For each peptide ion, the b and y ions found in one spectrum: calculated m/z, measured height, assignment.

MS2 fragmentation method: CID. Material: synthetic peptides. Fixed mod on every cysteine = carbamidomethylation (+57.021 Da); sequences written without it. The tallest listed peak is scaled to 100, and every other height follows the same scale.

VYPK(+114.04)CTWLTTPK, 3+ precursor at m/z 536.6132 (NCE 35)
263.14 = 14 b2, 345.21 = 2 y3, 423.74 = 1 y7(2+), 432.21 = 1 b6(2+), 446.26 = 6 y4,
503.75 = 1 y8(2+), 525.25 = 6 b7(2+), 559.34 = 9 y5, 581.79 = 2 b8(2+), 632.31 = 2 b9(2+),
673.35 = 100 y10(2+), 745.42 = 2 y6, 754.88 = 1 y11(2+)

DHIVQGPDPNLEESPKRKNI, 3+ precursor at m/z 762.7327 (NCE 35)
253.09 = 18 b2, 366.18 = 32 b3, 378.25 = 2 y6(2+), 421.76 = 4 y7(2+), 465.25 = 14 b4,
486.29 = 2 y8(2+), 530.34 = 1 y4, 593.30 = 17 b5, 607.35 = 1 y10(2+), 650.33 = 13 b6,
712.90 = 98 y12(2+), 722.84 = 3 b13(2+), 747.38 = 1 b7, 755.49 = 1 y6, 770.41 = 1 y13(2+),
818.94 = 41 y14(2+), 842.52 = 3 y7, 847.45 = 91 y15(2+), 862.41 = 13 b8, 911.48 = 30 y16(2+),
961.01 = 100 y17(2+), 971.56 = 3 y8, 1017.55 = 50 y18(2+), 1021.03 = 1 b18(2+), 1100.61 = 1 y9,
1424.79 = 9 y12

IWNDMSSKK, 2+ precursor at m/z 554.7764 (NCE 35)
300.17 = 22 b2, 362.24 = 3 y3, 405.19 = 2 y7(2+), 414.21 = 3 b3, 449.27 = 7 y4,
481.72 = 4 b8(2+), 498.23 = 56 y8(2+), 529.24 = 12 b4, 580.31 = 20 y5, 660.28 = 2 b5,
695.34 = 15 y6, 747.31 = 2 b6, 809.38 = 100 y7, 834.35 = 1 b7, 962.44 = 5 b8,
995.46 = 13 y8